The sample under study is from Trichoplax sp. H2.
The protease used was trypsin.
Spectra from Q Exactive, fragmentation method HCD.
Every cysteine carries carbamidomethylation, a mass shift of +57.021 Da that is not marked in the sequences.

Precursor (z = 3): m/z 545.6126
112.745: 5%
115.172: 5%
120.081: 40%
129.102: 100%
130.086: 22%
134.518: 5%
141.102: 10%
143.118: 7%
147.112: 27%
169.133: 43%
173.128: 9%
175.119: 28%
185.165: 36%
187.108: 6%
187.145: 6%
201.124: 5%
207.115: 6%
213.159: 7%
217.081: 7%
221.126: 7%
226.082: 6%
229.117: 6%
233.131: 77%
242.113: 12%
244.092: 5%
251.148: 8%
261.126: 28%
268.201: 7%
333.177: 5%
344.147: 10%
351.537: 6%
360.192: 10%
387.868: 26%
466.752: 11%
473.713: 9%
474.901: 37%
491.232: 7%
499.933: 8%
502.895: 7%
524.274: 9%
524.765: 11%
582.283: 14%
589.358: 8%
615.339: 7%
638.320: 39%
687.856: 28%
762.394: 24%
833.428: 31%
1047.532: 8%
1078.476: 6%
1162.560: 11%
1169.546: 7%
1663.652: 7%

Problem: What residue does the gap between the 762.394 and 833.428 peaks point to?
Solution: The spacing comes out at 71.034. That corresponds to alanine (A), residue mass 71.037.

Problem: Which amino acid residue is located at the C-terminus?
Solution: Lysine, written K.

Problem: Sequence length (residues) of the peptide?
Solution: 14 amino acid residues.

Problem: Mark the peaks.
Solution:
* 147.112 = y1+
* 333.177 = y3+
* 762.394 = y6+
* 833.428 = y7+
* 466.752 = y8++
* 1047.532 = y9+
* 524.274 = y9++
* 1162.560 = y10+
* 638.320 = y11++
* 687.856 = y12++
* 261.126 = b2+
* 360.192 = b3+
* 129.102 = y1-H2O+
* 130.086 = y1-NH3+
* 233.131 = a2+
* 344.147 = internal IDD

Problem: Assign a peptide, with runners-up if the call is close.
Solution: M[Oxidation]IVIDDVACLRGEK
Reliability: 0.99
Lower-ranked matches: none

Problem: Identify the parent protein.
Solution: N-acetyltransferase domain-containing protein (TRIADDRAFT_61577, B3SBD6, Trichoplax adhaerens), residues 152 to 165; number of other genes with the same peptide: 3.

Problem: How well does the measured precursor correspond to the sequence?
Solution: By calculation the m/z is 545.6129, which means an error of -0.5 ppm.

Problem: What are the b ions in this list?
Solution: b2 and b3.

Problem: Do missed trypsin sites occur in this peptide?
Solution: The peptide has 1, after R11.